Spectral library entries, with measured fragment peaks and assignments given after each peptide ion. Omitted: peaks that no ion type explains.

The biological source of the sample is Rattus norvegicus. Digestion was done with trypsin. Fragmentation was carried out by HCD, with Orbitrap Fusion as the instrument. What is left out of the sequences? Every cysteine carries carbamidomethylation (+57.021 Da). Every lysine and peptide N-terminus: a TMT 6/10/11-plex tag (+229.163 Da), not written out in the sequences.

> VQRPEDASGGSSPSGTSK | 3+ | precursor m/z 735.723
230.1700 : 999 whole tag
708.4095 : 897 y5
477.7642 : 811 b6++
805.4622 : 732 y6
621.3774 : 583 y4
463.3082 : 540 y2
596.3724 : 465 b3-NH3
954.5209 : 394 b6
376.2762 : 379 y1
1372.7026 : 304 a12
329.2387 : 298 b1
937.4949 : 285 b6-NH3
564.3559 : 273 y3
613.8206 : 270 b10++
657.3367 : 259 b11++
157.0969 : 227 internal SP-CO
457.2976 : 219 b2
420.2510 : 208 b5++
342.1296 : 194 internal PED
648.3324 : 193 b11-H2O++
403.2350 : 167 y6++
1285.6699 : 163 a11
301.2437 : 161 a1
700.8526 : 157 b12++
691.8472 : 143 b12-H2O++
613.3988 : 120 b3
185.0918 : 119 internal SP
892.4941 : 118 y7
307.2029 : 117 b3++
585.3097 : 105 b9++
690.3989 : 103 y5-H2O
730.0533 : 87 parent-NH3+++
839.4951 : 87 b5
1251.6368 : 86 y12
822.4678 : 86 b5-NH3
1226.6346 : 80 b10
227.1025 : 76 internal PE
1313.6675 : 71 b11
603.3677 : 70 y4-H2O
1008.5309 : 62 b7-NH3
504.7698 : 61 b7-NH3++
1400.6958 : 61 b12
Assignment confidence: almost certain, 99%

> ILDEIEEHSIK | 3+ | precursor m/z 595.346
576.3929 : 999 y3
700.4089 : 994 b4
571.3665 : 675 b3
376.2767 : 620 y1
489.3607 : 453 y2
942.5356 : 430 b6
230.1702 : 415 whole tag
813.4932 : 380 b5
1071.5779 : 293 b7
343.2549 : 236 b1
672.4144 : 185 a4
713.4520 : 180 y4
357.2298 : 158 y4++
348.2245 : 153 y4-H2O++
456.3392 : 142 b2
315.2597 : 128 a1
267.1089 : 105 internal EH
785.4986 : 103 a5
225.0982 : 84 internal HS
249.0983 : 81 internal EH-H2O
914.5413 : 80 a6
1043.5831 : 78 a7
842.4947 : 66 y5
558.3825 : 62 y3-H2O
971.5370 : 53 y6
604.8226 : 52 b8++
639.3337 : 48 b9-H2O++
358.1614 : 47 internal LDE
695.4417 : 44 y4-H2O
589.6773 : 43 parent-H2O+++ isotope
336.1305 : 43 internal EHS-H2O
378.1416 : 40 internal EEH-H2O
412.7457 : 39 y5-H2O++
824.4840 : 36 y5-H2O
648.3393 : 34 b9++
245.0768 : 30 internal DE
229.1183 : 28 internal LD
953.5267 : 27 y6-H2O
354.1414 : 24 internal EHS
396.1520 : 24 internal EEH
241.0820 : 24 internal EE-H2O
259.0926 : 23 internal EE
215.1390 : 22 internal EI-CO
243.1340 : 22 internal EI
589.3422 : 21 parent-H2O+++
207.0877 : 20 internal HS-H2O
239.1139 : 20 internal EH-CO
Assignment confidence: almost certain, 99%

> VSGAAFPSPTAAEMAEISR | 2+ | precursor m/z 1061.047
230.1700 : 999 whole tag
544.3299 : 283 b4
615.3670 : 260 b5
473.2925 : 205 b3
301.2437 : 190 a1
516.3347 : 166 a4
762.4348 : 160 b6
329.2386 : 146 b1
175.1188 : 143 y1
416.2713 : 113 b2
120.0805 : 95 immonium F
1360.6614 : 95 y13 isotope
734.4409 : 85 a6
706.3563 : 82 y6
587.3720 : 80 a5
262.1510 : 74 y2
1359.6545 : 70 y13
252.1341 : 69 internal PTA-H2O
341.1820 : 66 internal PTAA
375.2358 : 63 y3
270.1446 : 55 internal PTA
332.1279 : 53 internal AEM
525.2670 : 53 internal PSPTAA
1175.5706 : 51 y11
470.2241 : 50 internal PTAAE
445.2973 : 49 a3
158.0923 : 48 y1-NH3
388.2763 : 41 a2
245.1244 : 41 y2-NH3
601.2653 : 39 internal PTAAEM
383.1923 : 38 internal PSPT
287.1351 : 35 internal SGAA
Assignment confidence: almost certain, 99%

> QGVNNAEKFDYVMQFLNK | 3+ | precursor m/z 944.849
230.1700 : 999 whole tag
781.4236 : 333 b10++
376.2763 : 220 y1
358.2291 : 169 b1
415.2504 : 168 b2
490.3188 : 148 y2
330.2338 : 132 a1
486.3240 : 107 a3
742.4055 : 101 b5
603.4036 : 92 y3
514.3198 : 89 b3
750.4717 : 86 y4
912.4890 : 83 b12++
628.3628 : 77 b4
942.4859 : 76 b7
862.9534 : 75 b11++
1009.5701 : 64 y6
813.4421 : 61 b6
260.1064 : 60 internal MQ
878.5288 : 43 y5
120.0805 : 43 immonium F
620.3609 : 42 internal KFD
136.0755 : 41 immonium Y
978.0137 : 38 b13++
861.5049 : 37 y5-NH3
925.4584 : 35 b7-NH3
650.3748 : 33 b8++
785.4482 : 29 a6
1561.8383 : 29 b10
600.3677 : 26 a4
407.1741 : 25 internal MQF
772.9087 : 24 b10-NH3++
473.2921 : 23 y2-NH3
1042.0365 : 22 b14++
714.4071 : 19 a5
1108.6418 : 19 y7
Assignment confidence: almost certain, 99%